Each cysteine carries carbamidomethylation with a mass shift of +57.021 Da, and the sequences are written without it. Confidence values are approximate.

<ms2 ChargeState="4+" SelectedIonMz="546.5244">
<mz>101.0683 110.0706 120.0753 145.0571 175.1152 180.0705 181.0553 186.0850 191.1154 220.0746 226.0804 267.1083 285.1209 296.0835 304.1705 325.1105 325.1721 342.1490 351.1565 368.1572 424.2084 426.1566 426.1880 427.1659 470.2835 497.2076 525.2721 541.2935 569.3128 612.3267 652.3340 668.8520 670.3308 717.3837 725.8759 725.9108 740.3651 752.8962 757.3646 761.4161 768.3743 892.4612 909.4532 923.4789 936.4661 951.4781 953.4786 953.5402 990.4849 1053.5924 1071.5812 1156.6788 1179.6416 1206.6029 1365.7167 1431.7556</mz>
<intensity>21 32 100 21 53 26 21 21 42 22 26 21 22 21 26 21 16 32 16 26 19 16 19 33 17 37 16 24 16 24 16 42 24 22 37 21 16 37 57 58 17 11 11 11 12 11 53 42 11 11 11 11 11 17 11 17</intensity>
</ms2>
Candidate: QNSGGAFANINRPVSGATHER (0.90)
Modifications: none
Elemental formula: C90H143N33O31
Calculated mass: 2182.0628 Da
Precursor error: +2.6 ppm
Cleavages seen: 6 of 20
Observed mass: 2182.068 Da
Residues whose order the peaks leave open: Q1-A8, N11-R12, P13-V14, G16-R21
Assignments: 110.0706 immonium H; 226.0804 b2-NH3+; 368.1572 internal THE; 497.2076 b6-H2O+; 612.3267 y11++; 668.8520 y12++; 670.3308 y6+; 725.8759 y13++; 752.8962 y14-NH3++; 757.3646 y7+; 936.4661 y9-NH3+; 953.4786 y9+; 1206.6029 y11-NH3+

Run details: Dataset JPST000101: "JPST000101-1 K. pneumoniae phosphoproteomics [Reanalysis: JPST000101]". The sample comes from Klebsiella pneumoniae. The sample: extract: phosphopeptide enrichment. Proteins were proteolysed with trypsin. For these measurements the instrument was TripleTOF 5600.